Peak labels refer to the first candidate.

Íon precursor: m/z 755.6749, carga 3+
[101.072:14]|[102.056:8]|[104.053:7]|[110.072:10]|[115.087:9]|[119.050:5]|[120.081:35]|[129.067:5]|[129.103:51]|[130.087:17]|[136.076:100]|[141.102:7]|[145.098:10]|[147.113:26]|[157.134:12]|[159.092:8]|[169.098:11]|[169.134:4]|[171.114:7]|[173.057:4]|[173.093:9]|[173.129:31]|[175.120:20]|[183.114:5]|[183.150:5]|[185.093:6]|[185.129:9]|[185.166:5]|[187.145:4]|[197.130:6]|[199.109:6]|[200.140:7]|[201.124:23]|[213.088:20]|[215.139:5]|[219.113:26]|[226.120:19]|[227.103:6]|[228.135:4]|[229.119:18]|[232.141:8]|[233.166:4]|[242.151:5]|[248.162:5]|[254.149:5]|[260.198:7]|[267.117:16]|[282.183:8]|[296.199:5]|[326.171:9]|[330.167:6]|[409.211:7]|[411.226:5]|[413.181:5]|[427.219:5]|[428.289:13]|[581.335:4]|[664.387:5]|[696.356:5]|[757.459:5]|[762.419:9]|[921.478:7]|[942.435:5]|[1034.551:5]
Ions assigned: {"y1": 147.113, "y2": 248.162, "y3": 411.226, "y5": 581.335, "y6": 696.356, "y8": 942.435, "y1-H2O": 129.103, "y1-NH3": 130.087, "y4-NH3²⁺": 254.149, "a2": 267.117, "internal PDL": 326.171, "internal DLT": 330.167, "internal PDLT": 427.219, "Q immonium": 101.072, "M immonium": 104.053, "Y immonium": 136.076}
Peptide matches:
* YMPDLTPQYVDDMDGLYTK (90%)
Molecular formula: C101H149N21O34S2
Calculated monoisotopic mass: 2264.0017 Da
Error: +0.5 ppm
Share of listed intensity explained: 38%
Bond coverage: 6 of 18
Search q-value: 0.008
From protein: Polynucleotide 5'-hydroxyl-kinase NOL9 (NOL9, Q5SY16)
Location: 441-459
Organism: Homo sapiens

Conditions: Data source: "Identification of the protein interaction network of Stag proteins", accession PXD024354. Source species: Homo sapiens. Sample details: strain: HCT116 RAD21-mAID-mClover OsTIR1; material: chromatin-bound protein immunoprecipitate. The protease here was trypsin. MS/MS acquired on Q Exactive. Multiply charged fragments may be listed at their singly charged m/z, since the data were charge-deconvoluted.